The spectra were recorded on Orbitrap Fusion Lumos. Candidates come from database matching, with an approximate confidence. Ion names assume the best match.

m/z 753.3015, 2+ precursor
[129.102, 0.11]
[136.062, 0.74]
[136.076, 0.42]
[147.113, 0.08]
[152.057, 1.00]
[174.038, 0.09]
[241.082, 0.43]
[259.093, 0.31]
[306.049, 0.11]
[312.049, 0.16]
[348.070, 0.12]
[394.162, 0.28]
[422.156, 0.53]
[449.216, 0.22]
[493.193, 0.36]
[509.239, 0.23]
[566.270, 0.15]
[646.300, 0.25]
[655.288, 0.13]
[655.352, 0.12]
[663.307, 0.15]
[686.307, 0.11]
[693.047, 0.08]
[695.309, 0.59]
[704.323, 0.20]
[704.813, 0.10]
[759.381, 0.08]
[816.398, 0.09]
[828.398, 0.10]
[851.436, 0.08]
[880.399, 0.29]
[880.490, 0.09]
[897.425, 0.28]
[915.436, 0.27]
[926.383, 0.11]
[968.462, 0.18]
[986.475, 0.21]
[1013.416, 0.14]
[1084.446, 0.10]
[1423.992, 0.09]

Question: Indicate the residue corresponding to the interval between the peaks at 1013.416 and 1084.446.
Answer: The two peaks differ by 71.030; this matches alanine (A), residue mass 71.037.

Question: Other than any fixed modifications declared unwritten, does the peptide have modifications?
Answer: Yes. Present: acetylation on the N-terminus, phosphorylation on S6 and oxidation on M11.

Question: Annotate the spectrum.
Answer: {"147.11": "y(1) +K", "509.24": "y(4) +SQM(+15.99)", "646.30": "y(5) +H", "759.38": "y(6) +I", "926.38": "y(7) +S(+79.97)", "1013.42": "y(8) +S", "1084.45": "y(9) +A", "259.09": "b(2) +(+42.01)-SE", "422.16": "b(3) +Y", "493.19": "b(4) +A", "129.10": "y(1)-H2O", "828.40": "y(7)-H3PO4", "915.44": "y(8)-H3PO4", "986.48": "y(9)-H3PO4", "241.08": "b(2)-H2O", "394.16": "a(3)", "704.32": "parent-H3PO4²⁺", "136.08": "Imm-Y"}

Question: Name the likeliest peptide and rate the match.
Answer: (+42.01)-SEYASS(+79.97)IHSQM(+15.99)K
Match confidence: firm, 98%

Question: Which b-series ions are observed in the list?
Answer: b2, b3 and b4.